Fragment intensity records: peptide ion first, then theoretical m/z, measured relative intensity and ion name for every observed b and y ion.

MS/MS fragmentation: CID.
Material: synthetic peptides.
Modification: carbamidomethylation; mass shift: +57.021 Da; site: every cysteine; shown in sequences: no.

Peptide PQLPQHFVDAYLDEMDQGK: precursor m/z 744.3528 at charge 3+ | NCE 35
226.12 <8> [b_2]
332.19 <9> [y_3]
339.20 <12> [b_3]
351.19 <9> [b_6^2]
354.16 <3> [y_6^2]
411.67 <1> [y_7^2]
424.72 <9> [b_7^2]
436.26 <2> [b_4]
447.22 <14> [y_4]
468.21 <7> [y_8^2]
474.26 <16> [b_8^2]
531.77 <42> [b_9^2]
549.74 <10> [y_9^2]
564.31 <9> [b_5]
567.29 <64> [b_10^2]
578.26 <17> [y_5]
585.26 <7> [y_10^2]
642.77 <8> [y_11^2]
648.82 <48> [b_11^2]
692.31 <10> [y_12^2]
701.37 <22> [b_6]
705.36 <24> [b_12^2]
707.30 <37> [y_6]
762.88 <13> [b_13^2]
822.33 <100> [y_7]
834.37 <18> [y_14^2]
848.44 <6> [b_7]
892.92 <20> [b_15^2]
935.41 <59> [y_8]
947.51 <48> [b_8]
950.43 <33> [b_16^2]
1003.47 <43> [y_17^2]
1014.46 <17> [b_17^2]
1042.97 <10> [b_18^2]
1062.54 <4> [b_9]
1067.50 <1> [y_18^2]
1098.48 <24> [y_9]
1133.57 <10> [b_10]
1169.51 <16> [y_10]
1284.54 <17> [y_11]
1296.64 <7> [b_11]
1383.61 <9> [y_12]
1530.68 <2> [y_13]

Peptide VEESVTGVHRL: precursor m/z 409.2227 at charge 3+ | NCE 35
229.12 <25> [b_2]
288.20 <1> [y_2]
291.18 <2> [y_5^2]
341.70 <5> [y_6^2]
358.16 <2> [b_3]
391.24 <2> [y_7^2]
425.26 <5> [y_3]
434.75 <15> [y_8^2]
499.27 <100> [y_9^2]
563.80 <45> [y_10^2]
581.35 <3> [y_5]
682.40 <3> [y_6]

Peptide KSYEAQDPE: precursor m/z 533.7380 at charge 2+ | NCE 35
216.13 <1> [b_2]
245.11 <76> [y_2]
360.14 <56> [y_3]
379.20 <3> [b_3]
411.69 <4> [b_7^2]
460.21 <13> [b_8^2]
488.20 <9> [y_4]
508.24 <19> [b_4]
559.24 <13> [y_5]
579.28 <11> [b_5]
688.28 <3> [y_6]
707.34 <55> [b_6]
822.36 <100> [b_7]
851.34 <1> [y_7]
919.42 <3> [b_8]

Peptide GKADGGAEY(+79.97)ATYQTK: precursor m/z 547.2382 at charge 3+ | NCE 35
186.12 <7> [b_2]
243.62 <2> [b_6^2]
248.16 <9> [y_2]
257.16 <4> [b_3]
270.14 <3> [y_4^2]
279.14 <4> [b_7^2]
320.67 <4> [y_5^2]
343.66 <10> [b_8^2]
356.19 <5> [y_6^2]
372.19 <14> [b_4]
376.22 <12> [y_3]
429.21 <7> [b_5]
465.17 <41> [b_9^2]
477.70 <6> [y_7^2]
486.23 <15> [b_6]
500.69 <50> [b_10^2]
539.28 <100> [y_4]
542.22 <3> [y_8^2]
551.22 <2> [b_11^2]
557.27 <15> [b_7]
577.74 <2> [y_9^2]
606.25 <6> [y_10^2]
632.75 <10> [b_12^2]
634.76 <3> [y_11^2]
640.33 <51> [y_5]
686.31 <24> [b_8]
692.28 <9> [y_12^2]
696.78 <14> [b_13^2]
711.37 <27> [y_6]
727.80 <9> [y_13^2]
747.30 <16> [b_14^2]
929.34 <10> [b_9]
954.40 <9> [y_7]
1000.38 <3> [b_10]
1101.42 <1> [b_11]

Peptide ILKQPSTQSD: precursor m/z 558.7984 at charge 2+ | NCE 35
221.08 <6> [y_2]
227.18 <24> [b_2]
349.14 <3> [y_3]
355.27 <9> [b_3]
445.71 <3> [y_8^2]
448.76 <5> [b_8^2]
450.18 <8> [y_4]
483.33 <46> [b_4]
492.28 <20> [b_9^2]
502.26 <8> [y_9^2]
537.22 <4> [y_5]
580.38 <2> [b_5]
634.27 <43> [y_6]
667.41 <6> [b_6]
762.33 <30> [y_7]
768.46 <7> [b_7]
890.42 <100> [y_8]
896.52 <11> [b_8]
1003.51 <7> [y_9]

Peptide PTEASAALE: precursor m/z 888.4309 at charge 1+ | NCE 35
328.15 <3> [b_3]
399.19 <19> [b_4]
403.22 <2> [y_4]
486.22 <6> [b_5]
557.26 <15> [b_6]
561.29 <4> [y_6]
628.29 <48> [b_7]
690.33 <1> [y_7]
741.38 <100> [b_8]
791.38 <4> [y_8]

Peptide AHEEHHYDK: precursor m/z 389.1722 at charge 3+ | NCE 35
147.11 <22> [y_1]
209.10 <56> [b_2]
262.14 <5> [y_2]
281.63 <100> [y_4^2]
302.63 <23> [b_5^2]
338.15 <19> [b_3]
350.16 <48> [y_5^2]
371.16 <78> [b_6^2]
414.69 <12> [y_6^2]
425.20 <34> [y_3]
452.69 <16> [b_7^2]
467.19 <17> [b_4]
479.21 <66> [y_7^2]
510.20 <97> [b_8^2]
547.74 <27> [y_8^2]
562.26 <23> [y_4]
604.25 <34> [b_5]
699.32 <3> [y_5]

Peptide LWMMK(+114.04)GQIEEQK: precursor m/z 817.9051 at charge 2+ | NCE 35
275.17 <7> [y_2]
300.17 <27> [b_2]
387.70 <1> [y_6^2]
404.21 <8> [y_3]
431.21 <19> [b_3]
533.26 <32> [y_4]
537.28 <12> [y_8^2]
562.25 <8> [b_4]
602.80 <18> [y_9^2]
646.34 <27> [y_5]
668.32 <80> [y_10^2]
680.82 <1> [b_10^2]
744.85 <4> [b_11^2]
761.36 <72> [y_11^2]
774.40 <15> [y_6]
804.39 <47> [b_5]
831.42 <100> [y_7]
861.41 <7> [b_6]
989.47 <16> [b_7]
1073.56 <43> [y_8]
1102.55 <30> [b_8]
1204.60 <39> [y_9]
1231.60 <17> [b_9]
1335.64 <34> [y_10]
1360.64 <13> [b_10]
1488.70 <11> [b_11]

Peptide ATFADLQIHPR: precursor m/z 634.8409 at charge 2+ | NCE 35
272.17 <85> [y_2]
320.16 <5> [b_3]
382.23 <4> [y_6^2]
391.20 <10> [b_4]
409.23 <100> [y_3]
439.75 <7> [y_7^2]
475.26 <18> [y_8^2]
506.22 <15> [b_5]
522.31 <53> [y_4]
548.80 <92> [y_9^2]
599.32 <15> [y_10^2]
619.31 <13> [b_6]
650.37 <52> [y_5]
747.37 <17> [b_7]
763.46 <57> [y_6]
860.45 <33> [b_8]
878.48 <57> [y_7]
949.52 <31> [y_8]
997.51 <95> [b_9]
1094.56 <4> [b_10]
1096.59 <13> [y_9]

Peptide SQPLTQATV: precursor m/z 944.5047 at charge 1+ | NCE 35
418.23 <2> [y_4]
426.23 <1> [b_4]
519.28 <6> [y_5]
527.28 <3> [b_5]
655.34 <13> [b_6]
726.38 <32> [b_7]
729.41 <100> [y_7]
827.43 <34> [b_8]

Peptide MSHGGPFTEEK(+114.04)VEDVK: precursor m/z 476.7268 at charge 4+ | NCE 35
147.11 <7> [y_1]
181.11 <1> [y_3^2]
219.08 <1> [b_2]
235.59 <2> [b_5^2]
246.18 <73> [y_2]
284.12 <3> [b_6^2]
295.16 <2> [y_5^2]
320.84 <3> [y_7^3]
356.14 <4> [b_3]
357.66 <11> [b_7^2]
361.21 <10> [y_3]
363.85 <3> [y_8^3]
397.53 <14> [y_9^3]
408.18 <16> [b_8^2]
413.16 <8> [b_4]
416.23 <8> [y_6^2]
439.20 <25> [b_11^3]
446.56 <5> [y_10^3]
470.18 <15> [b_5]
480.75 <1> [y_7^2]
490.25 <29> [y_4]
497.92 <3> [y_12^3]
515.23 <13> [b_13^3]
516.92 <8> [y_13^3]
537.22 <19> [b_10^2]
545.27 <6> [y_8^2]
553.58 <54> [b_14^3]
562.61 <8> [y_14^3]
567.23 <9> [b_6]
589.32 <28> [y_5]
591.62 <100> [y_15^3]
595.80 <37> [y_9^2]
658.29 <23> [b_11^2]
669.33 <12> [y_10^2]
707.82 <12> [b_12^2]
714.30 <11> [b_7]
717.86 <2> [y_11^2]
772.35 <3> [b_13^2]
774.88 <2> [y_13^2]
815.35 <2> [b_8]
829.86 <5> [b_14^2]
831.46 <3> [y_6]
944.39 <1> [b_9]
960.50 <2> [y_7]

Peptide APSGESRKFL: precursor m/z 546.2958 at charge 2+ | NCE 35
169.10 <3> [b_2]
256.13 <2> [b_3]
279.17 <9> [y_2]
313.15 <2> [b_4]
343.17 <6> [b_7^2]
407.27 <9> [y_3]
418.73 <5> [y_7^2]
442.19 <6> [b_5]
462.25 <39> [y_8^2]
480.75 <98> [b_9^2]
510.78 <100> [y_9^2]
529.23 <26> [b_6]
563.37 <2> [y_4]
650.40 <13> [y_5]
685.33 <3> [b_7]
779.44 <3> [y_6]
813.42 <14> [b_8]
836.46 <11> [y_7]
923.49 <20> [y_8]

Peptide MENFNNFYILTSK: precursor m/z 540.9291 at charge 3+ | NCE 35
234.14 <3> [y_2]
261.09 <3> [b_2]
281.18 <4> [y_5^2]
335.19 <8> [y_3]
362.72 <10> [y_6^2]
375.13 <10> [b_3]
436.25 <8> [y_7^2]
448.28 <27> [y_4]
493.27 <5> [y_8^2]
522.20 <14> [b_4]
561.36 <43> [y_5]
636.24 <5> [b_5]
680.85 <5> [y_11^2]
724.42 <100> [y_6]
745.37 <4> [y_12^2]
750.29 <49> [b_6]
871.49 <8> [y_7]
897.36 <17> [b_7]
1060.42 <6> [b_8]
1173.50 <3> [b_9]